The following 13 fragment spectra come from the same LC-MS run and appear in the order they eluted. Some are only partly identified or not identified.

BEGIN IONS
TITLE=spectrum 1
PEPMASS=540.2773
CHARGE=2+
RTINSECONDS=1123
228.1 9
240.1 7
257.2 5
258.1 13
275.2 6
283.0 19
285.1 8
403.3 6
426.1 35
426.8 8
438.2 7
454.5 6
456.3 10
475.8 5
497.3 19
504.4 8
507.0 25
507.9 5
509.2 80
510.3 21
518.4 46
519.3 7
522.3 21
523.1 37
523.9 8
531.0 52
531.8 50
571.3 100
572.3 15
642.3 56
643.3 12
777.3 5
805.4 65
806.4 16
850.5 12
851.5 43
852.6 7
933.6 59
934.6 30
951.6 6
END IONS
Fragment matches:
| m/z | ion |
|---|---|
| 275.2 | y2 +QK |
| 509.2 | y4 +AY |
| 456.3 | b3 +[+57.0215]-RIE |
| 571.3 | b4 +D |
| 642.3 | b5 +A |
| 805.4 | b6 +Y |
| 403.3 | b6 2+ |
| 933.6 | b7 +Q |
| 257.2 | y2-H2O |
| 258.1 | y2-NH3 |
| 777.3 | a6 |
| 531.0 | parent-H2O 2+ |
| 510.3 | y4 M+1 |
| 572.3 | b4 M+1 |
| 643.3 | b5 M+1 |
| 806.4 | b6 M+1 |
| 934.6 | b7 M+1 |
Leading candidate: [+57.0215]-RIEDAYQK
Probability correct: 0.55
Other candidates: RIE[+57.0215]DAYQK (0.05)
The doubt is over which residue is modified.

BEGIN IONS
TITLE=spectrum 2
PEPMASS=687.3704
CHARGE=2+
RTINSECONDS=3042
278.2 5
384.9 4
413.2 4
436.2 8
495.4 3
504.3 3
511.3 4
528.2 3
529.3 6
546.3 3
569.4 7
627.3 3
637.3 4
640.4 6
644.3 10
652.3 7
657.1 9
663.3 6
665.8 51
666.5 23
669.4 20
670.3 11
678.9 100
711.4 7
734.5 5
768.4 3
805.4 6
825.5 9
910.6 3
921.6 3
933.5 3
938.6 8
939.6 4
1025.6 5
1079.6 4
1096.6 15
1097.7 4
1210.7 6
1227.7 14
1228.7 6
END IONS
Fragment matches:
| m/z | ion |
|---|---|
| 278.2 | y2 +MK |
| 436.2 | y4 +SA |
| 663.3 | y7 +GGI |
| 734.5 | y8 +A |
| 805.4 | y9 +A |
| 933.5 | y10 +Q |
| 569.4 | b4 |
| 640.4 | b5 +A |
| 711.4 | b6 +A |
| 768.4 | b7 +G |
| 825.5 | b8 +G |
| 938.6 | b9 +I |
| 1025.6 | b10 +S |
| 1096.6 | b11 +A |
| 1227.7 | b12 +M |
| 921.6 | b9-NH3 |
| 1079.6 | b11-NH3 |
| 1210.7 | b12-NH3 |
| 910.6 | a9 |
| 939.6 | b9 M+1 |
| 1097.7 | b11 M+1 |
| 1228.7 | b12 M+1 |
Leading candidate: [+43.0058]-RQLQAAGGISAMK
Probability correct: 0.80

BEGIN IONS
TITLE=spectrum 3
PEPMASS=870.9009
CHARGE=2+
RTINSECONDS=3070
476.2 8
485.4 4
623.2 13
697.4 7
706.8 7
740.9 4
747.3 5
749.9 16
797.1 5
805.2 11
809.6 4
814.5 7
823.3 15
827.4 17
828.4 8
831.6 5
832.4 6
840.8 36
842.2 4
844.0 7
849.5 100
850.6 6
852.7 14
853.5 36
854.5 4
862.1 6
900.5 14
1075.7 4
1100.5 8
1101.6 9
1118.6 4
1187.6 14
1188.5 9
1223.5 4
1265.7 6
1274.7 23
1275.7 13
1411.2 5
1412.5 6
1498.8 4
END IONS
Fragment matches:
| m/z | ion |
|---|---|
| 476.2 | y5 |
| 900.5 | y8 +NYF |
| 1100.5 | y10 +SI |
| 1187.6 | y11 +S |
| 1274.7 | y12 +S |
| 1498.8 | y14 +SH |
| 749.9 | y14 2+ |
| 1118.6 | b10 |
| 1265.7 | b11 +F |
| 823.3 | b8-H2O |
| 1101.6 | b10-NH3 |
| 623.2 | b6-H2O or y6 |
| 862.1 | parent-H2O 2+ |
| 1188.5 | y11 M+1 |
| 1275.7 | y12 M+1 |
Leading candidate: [+43.0058]-AQSHSSSINYFGSANK
Probability correct: 0.80

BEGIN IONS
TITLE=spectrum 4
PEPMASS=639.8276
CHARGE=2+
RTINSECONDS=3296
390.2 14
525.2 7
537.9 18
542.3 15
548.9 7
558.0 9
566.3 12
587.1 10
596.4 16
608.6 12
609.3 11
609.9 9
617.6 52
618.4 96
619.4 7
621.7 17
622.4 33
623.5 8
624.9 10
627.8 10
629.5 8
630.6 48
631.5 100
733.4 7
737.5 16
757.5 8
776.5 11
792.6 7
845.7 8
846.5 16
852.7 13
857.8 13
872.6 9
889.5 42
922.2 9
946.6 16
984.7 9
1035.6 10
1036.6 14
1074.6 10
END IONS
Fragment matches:
| m/z | ion |
|---|---|
| 390.2 | y4 |
| 737.5 | y7 +SFI |
| 852.7 | y8 +D |
| 542.3 | b4 |
| 629.5 | b5 +S |
| 776.5 | b6 +F |
| 889.5 | b7 +I |
| 946.6 | b8 +G |
| 1074.6 | b9 +K |
| 525.2 | b4-NH3 |
| 872.6 | b7-NH3 |
| 630.6 | parent-H2O 2+ |
Leading candidate: [+43.0058]-RVQDSFIGKGE
Probability correct: 0.75

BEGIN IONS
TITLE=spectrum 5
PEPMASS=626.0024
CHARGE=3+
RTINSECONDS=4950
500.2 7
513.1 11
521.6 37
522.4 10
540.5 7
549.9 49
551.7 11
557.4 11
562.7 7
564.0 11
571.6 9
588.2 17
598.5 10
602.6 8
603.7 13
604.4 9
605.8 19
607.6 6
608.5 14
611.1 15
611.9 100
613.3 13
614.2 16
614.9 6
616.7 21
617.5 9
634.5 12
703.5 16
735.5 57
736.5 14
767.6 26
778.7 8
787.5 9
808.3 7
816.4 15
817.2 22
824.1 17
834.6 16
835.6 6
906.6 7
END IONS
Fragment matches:
| m/z | ion |
|---|---|
| 521.6 | y5 |
| 634.5 | y6 +L |
| 735.5 | y7 +T |
| 834.6 | y8 +V |
| 703.5 | y13 2+ |
| 767.6 | y14 2+ +K |
| 824.1 | y15 2+ +I |
| 549.9 | y15 3+ |
| 571.6 | b10 2+ |
| 787.5 | b14 2+ |
| 778.7 | b14-H2O 2+ |
| 736.5 | y7 M+1 |
| 835.6 | y8 M+1 |
Leading candidate: [+43.0058]-ADIKREGNDVTLFAVGK
Probability correct: 0.75
Other candidates: ADIK[+43.0058]REGNDVTLFAVGK (0.05)
The doubt is over which residue is modified.

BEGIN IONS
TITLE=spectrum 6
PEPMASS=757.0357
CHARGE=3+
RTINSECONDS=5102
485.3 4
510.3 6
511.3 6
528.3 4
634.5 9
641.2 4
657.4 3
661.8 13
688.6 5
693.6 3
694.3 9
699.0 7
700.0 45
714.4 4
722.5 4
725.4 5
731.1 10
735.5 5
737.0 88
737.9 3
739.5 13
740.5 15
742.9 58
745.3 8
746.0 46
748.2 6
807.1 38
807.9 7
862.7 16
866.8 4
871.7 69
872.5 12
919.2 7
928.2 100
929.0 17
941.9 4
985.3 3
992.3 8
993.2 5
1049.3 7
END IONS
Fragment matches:
| m/z | ion |
|---|---|
| 634.5 | y11 2+ |
| 699.0 | y12 2+ +E |
| 807.1 | y14 2+ +SE |
| 871.7 | y15 2+ +E |
| 928.2 | y16 2+ +L |
| 992.3 | y17 2+ +K |
| 661.8 | y17 3+ |
| 1049.3 | y18 2+ +N |
| 700.0 | y18 3+ |
| 528.3 | b4 |
| 657.4 | b5 +E |
| 510.3 | b4-H2O |
| 511.3 | b4-NH3 |
| 862.7 | y15-H2O 2+ or y15-NH3 2+ |
Leading candidate: [+43.0058]-ENKLESEENTFERSLTTAK
Probability correct: 0.35

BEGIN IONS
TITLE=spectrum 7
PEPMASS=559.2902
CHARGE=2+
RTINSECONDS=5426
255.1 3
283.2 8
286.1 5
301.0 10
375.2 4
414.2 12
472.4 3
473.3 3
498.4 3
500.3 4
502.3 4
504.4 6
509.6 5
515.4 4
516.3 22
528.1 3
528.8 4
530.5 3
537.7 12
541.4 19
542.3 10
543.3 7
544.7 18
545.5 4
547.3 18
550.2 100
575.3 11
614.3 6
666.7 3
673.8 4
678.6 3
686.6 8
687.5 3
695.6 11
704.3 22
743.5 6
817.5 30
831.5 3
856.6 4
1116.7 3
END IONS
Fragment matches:
| m/z | ion |
|---|---|
| 375.2 | y3 +LDK |
| 504.4 | y4 +E |
| 575.3 | y5 +A |
| 704.3 | y6 +E |
| 817.5 | y7 +I |
| 301.0 | b3 +[+43.0058]-GTV |
| 414.2 | b4 +I |
| 614.3 | b6 +EA |
| 743.5 | b7 +E |
| 856.6 | b8 +L |
| 283.2 | b3-H2O |
| 550.2 | parent-H2O 2+ |
Leading candidate: [+43.0058]-GTVIEAELDK
Probability correct: 0.85

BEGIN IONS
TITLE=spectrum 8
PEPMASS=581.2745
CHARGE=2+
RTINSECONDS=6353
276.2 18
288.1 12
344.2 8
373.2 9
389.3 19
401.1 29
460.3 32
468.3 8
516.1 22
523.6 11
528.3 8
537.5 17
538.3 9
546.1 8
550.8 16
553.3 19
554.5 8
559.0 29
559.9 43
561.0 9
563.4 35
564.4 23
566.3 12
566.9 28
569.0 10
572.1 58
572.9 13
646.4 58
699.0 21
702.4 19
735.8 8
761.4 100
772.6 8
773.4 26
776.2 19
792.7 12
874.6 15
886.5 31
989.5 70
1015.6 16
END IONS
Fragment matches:
| m/z | ion |
|---|---|
| 276.2 | y2 +EK |
| 389.3 | y3 +I |
| 460.3 | y4 +A |
| 646.4 | y5 +W |
| 761.4 | y6 +D |
| 874.6 | y7 +L |
| 989.5 | y8 +D |
| 288.1 | b2 +[+43.0058]-ED |
| 401.1 | b3 +L |
| 702.4 | b5 +DW |
| 773.4 | b6 +A |
| 886.5 | b7 +I |
| 1015.6 | b8 +E |
| 373.2 | a3 |
| 572.1 | parent-H2O 2+ |
Leading candidate: [+43.0058]-EDLDWAIEK
Probability correct: 0.90

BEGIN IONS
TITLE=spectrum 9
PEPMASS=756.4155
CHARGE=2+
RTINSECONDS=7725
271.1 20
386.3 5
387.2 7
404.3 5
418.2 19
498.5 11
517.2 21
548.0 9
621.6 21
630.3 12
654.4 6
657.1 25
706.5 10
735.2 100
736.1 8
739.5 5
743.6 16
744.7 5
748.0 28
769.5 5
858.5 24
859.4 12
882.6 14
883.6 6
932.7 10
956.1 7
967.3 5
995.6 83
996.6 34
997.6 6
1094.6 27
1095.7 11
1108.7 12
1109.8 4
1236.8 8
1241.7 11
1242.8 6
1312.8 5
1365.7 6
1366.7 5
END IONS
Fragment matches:
| m/z | ion |
|---|---|
| 404.3 | y3 +QEK |
| 630.3 | y5 +LL |
| 743.6 | y6 +I |
| 858.5 | y7 +D |
| 995.6 | y8 +H |
| 1094.6 | y9 +V |
| 548.0 | y9 2+ |
| 1241.7 | y10 +F |
| 621.6 | y10 2+ |
| 1312.8 | y11 +A |
| 657.1 | y11 2+ |
| 706.5 | y12 2+ +V |
| 271.1 | b3 +[+43.0058]-GVA |
| 418.2 | b4 +F |
| 654.4 | b6 +VH |
| 769.5 | b7 +D |
| 882.6 | b8 +I |
| 1108.7 | b10 +LL |
| 1236.8 | b11 +Q |
| 1365.7 | b12 +E |
| 386.3 | y3-H2O |
| 387.2 | y3-NH3 |
| 498.5 | y8 2+ or b9 2+ |
| 517.2 | y4 or b5 |
| 744.7 | y6 M+1 |
| 859.4 | y7 M+1 |
| 883.6 | b8 M+1 |
| 996.6 | y8 M+1 |
| 1095.7 | y9 M+1 |
| 1109.8 | b10 M+1 |
| 1242.8 | y10 M+1 |
| 1366.7 | b12 M+1 |
Leading candidate: [+43.0058]-GVAFVHDILLQEK
Probability correct: 0.90

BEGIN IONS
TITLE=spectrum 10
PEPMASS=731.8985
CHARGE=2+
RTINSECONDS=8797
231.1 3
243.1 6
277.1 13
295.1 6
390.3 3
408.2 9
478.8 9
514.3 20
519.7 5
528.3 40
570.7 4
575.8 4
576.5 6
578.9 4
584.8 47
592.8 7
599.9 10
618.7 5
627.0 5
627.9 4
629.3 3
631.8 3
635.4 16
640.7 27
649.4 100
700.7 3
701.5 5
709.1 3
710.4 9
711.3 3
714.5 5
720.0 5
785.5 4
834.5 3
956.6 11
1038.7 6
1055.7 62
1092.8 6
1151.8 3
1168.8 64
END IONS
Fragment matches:
| m/z | ion |
|---|---|
| 295.1 | y2 +EF |
| 408.2 | y3 +L |
| 834.5 | y6 +RK[+43.0058]V |
| 629.3 | b6 |
| 785.5 | b7 +R |
| 956.6 | b8 +K[+43.0058] |
| 478.8 | b8 2+ |
| 1055.7 | b9 +V |
| 528.3 | b9 2+ |
| 1168.8 | b10 +L |
| 584.8 | b10 2+ |
| 649.4 | b11 2+ +E |
| 277.1 | y2-H2O |
| 390.3 | y3-H2O |
| 1038.7 | b9-NH3 |
| 1151.8 | b10-NH3 |
Leading candidate: DVLETARK[+43.0058]VLEF
Probability correct: 0.85

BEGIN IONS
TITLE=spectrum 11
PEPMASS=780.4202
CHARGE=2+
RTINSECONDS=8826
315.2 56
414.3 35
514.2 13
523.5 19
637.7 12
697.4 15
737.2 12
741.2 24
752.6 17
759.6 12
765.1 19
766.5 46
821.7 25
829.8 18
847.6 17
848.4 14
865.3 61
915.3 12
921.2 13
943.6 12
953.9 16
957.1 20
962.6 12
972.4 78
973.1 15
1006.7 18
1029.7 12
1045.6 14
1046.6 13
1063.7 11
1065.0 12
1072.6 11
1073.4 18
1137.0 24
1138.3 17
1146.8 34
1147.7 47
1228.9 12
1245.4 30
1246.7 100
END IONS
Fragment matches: none
Leading candidate: unidentified

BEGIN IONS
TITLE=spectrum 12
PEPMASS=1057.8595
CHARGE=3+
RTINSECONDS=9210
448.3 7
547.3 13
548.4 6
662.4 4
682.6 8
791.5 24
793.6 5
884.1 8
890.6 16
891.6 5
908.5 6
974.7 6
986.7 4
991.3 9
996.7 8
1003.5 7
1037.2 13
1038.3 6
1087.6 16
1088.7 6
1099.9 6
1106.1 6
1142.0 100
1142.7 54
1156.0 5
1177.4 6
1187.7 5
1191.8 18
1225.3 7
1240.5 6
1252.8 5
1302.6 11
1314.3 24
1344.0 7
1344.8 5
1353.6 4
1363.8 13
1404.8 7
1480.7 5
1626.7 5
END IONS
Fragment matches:
| m/z | ion |
|---|---|
| 974.7 | y9 |
| 1087.6 | y10 +L |
| 1344.8 | y13 +GTV |
| 986.7 | y18 2+ |
| 1142.0 | y21 2+ +PVN |
| 448.3 | b4 |
| 547.3 | b5 +V |
| 662.4 | b6 +D |
| 791.5 | b7 +E |
| 890.6 | b8 +V |
| 1099.9 | b20 2+ |
| 1626.7 | b14-NH3 |
| 548.4 | b5 M+1 |
| 891.6 | b8 M+1 |
| 1088.7 | y10 M+1 |
Leading candidate: [+43.0058]-GLAYVDEVPVNWC[+57.0215]PALGTVLANEEVIDGK
Probability correct: 0.40

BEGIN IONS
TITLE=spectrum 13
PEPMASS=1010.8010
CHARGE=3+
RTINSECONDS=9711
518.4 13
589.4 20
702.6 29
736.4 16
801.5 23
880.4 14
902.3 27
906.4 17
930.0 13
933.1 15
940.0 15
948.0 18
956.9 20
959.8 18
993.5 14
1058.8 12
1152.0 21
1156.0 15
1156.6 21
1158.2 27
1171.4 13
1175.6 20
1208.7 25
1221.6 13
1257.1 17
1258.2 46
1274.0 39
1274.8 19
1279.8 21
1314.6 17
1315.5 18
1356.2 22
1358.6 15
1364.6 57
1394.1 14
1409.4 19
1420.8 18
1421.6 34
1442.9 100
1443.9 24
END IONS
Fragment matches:
| m/z | ion |
|---|---|
| 518.4 | y4 |
| 589.4 | y5 +A |
| 702.6 | y6 +I |
| 801.5 | y7 +V |
| 1279.8 | y11 |
| 1442.9 | y12 +Y |
| 1158.2 | y20 2+ |
| 1208.7 | y21 2+ +T |
| 1358.6 | y24 2+ +GNE |
| 1394.1 | y25 2+ +A |
| 1175.6 | b11 |
| 1221.6 | b22 2+ |
| 1257.1 | b23 2+ +A |
| 736.4 | b14-H2O 2+ |
| 1443.9 | y12 M+1 |
Leading candidate: [+43.0058]-EAAGNETAEQMVQSVYDDFTVIAEELK
Probability correct: 0.60

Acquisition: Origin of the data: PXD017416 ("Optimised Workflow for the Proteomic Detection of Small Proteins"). Source species: Bacillus subtilis subsp. subtilis str. 168. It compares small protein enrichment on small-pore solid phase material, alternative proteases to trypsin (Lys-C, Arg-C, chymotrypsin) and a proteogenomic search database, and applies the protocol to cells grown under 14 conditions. Sample conditions: strain: 168 trp+; material: cells; extract: Lys-C digest; method: LTQ Orbitrap Elite, CID. For digestion, trypsin was used. Note that fragmentation was by CID. Expect fragment mass errors of up to 0.5 m/z.